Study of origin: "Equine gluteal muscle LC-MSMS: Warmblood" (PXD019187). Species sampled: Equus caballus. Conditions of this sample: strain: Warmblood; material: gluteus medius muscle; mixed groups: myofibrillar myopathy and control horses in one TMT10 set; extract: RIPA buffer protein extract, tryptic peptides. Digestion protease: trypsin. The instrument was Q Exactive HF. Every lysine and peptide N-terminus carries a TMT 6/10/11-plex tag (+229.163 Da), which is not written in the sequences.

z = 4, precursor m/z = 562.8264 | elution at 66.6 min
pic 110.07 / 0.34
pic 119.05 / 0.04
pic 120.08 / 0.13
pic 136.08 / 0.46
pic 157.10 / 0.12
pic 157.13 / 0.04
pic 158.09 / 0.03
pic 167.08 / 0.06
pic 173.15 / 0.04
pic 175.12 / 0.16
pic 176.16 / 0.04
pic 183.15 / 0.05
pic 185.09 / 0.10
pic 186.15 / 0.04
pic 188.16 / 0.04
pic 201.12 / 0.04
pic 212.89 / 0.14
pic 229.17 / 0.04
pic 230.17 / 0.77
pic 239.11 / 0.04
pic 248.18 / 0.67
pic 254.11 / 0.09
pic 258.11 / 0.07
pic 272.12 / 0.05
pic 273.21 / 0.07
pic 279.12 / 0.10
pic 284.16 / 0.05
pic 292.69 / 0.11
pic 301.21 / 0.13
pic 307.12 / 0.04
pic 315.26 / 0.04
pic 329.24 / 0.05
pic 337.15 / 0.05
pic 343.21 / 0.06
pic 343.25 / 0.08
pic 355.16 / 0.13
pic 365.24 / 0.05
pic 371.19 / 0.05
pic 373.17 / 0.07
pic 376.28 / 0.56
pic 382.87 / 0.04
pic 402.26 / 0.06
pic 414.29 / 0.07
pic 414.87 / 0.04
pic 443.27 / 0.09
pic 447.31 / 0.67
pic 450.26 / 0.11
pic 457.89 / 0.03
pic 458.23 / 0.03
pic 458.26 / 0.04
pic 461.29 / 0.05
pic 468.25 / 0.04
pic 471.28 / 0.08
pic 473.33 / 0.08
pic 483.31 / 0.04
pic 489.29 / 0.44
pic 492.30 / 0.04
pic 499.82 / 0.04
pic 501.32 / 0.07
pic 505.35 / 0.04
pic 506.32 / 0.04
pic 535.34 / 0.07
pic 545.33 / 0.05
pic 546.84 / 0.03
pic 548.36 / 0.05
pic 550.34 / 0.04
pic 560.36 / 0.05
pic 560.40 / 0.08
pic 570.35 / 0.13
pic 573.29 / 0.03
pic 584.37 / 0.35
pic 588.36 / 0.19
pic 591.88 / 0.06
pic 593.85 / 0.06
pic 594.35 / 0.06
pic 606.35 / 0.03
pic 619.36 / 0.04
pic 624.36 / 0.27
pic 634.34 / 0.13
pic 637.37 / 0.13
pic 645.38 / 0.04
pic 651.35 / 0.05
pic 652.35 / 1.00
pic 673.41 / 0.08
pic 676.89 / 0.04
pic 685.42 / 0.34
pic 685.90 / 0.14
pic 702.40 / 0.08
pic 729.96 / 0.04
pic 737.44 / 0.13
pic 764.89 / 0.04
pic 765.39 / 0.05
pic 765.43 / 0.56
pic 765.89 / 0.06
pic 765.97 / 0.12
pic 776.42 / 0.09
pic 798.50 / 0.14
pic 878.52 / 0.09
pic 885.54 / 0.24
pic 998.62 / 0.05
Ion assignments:
- y1+ +K, 376.28
- y2+ +A, 447.31
- y3+ +H, 584.37
- y3++, 292.69
- y4+ +T, 685.42
- y4++, 343.21
- y5+ +L, 798.50
- y6+ +S, 885.54
- y6++, 443.27
- y7+ +L, 998.62
- y7++, 499.82
- y8++ +T, 550.34
- y9++ +S, 593.85
- y10++ +S, 637.37
- y11++ +P, 685.90
- b1+ +A, 301.21
- b2+ +T, 402.26
- b3+ +S, 489.29
- b4+ +Y, 652.35
- b5+ +I, 765.43
- b6+ +L, 878.52
- y11-H2O++, 676.89
- b3-H2O+, 471.28
- b4-H2O+, 634.34
- a1+, 273.21
- a3+, 461.29
- a4+, 624.36
- a5+, 737.44
- internal PS-CO, 157.10
- internal PS-H2O, 167.08
- internal PS, 185.09
- internal LS, 201.12
- internal TH, 239.11
- internal PSS-H2O, 254.11
- internal PSS, 272.12
- internal PSST, 373.17
- internal PSSTLS, 573.29
- H immonium, 110.07
- Y immonium, 136.08
- intact tag, 230.17
- y9++ isotope, 594.35
Assignment: ATSYILPSSTLSLTHAK
Est. probability: 99%
Modifications: only the fixed ones
Formula: C96[13C]8H172N22[15N]2O30
Theoretical neutral mass: 2247.2880 Da
Precursor mass error: -5.1 ppm
Matched intensity: 66%
Cleavages seen: 16 of 16
Protein match: Nebulin (NEB, F6U1P4)
Position in protein: 5924-5940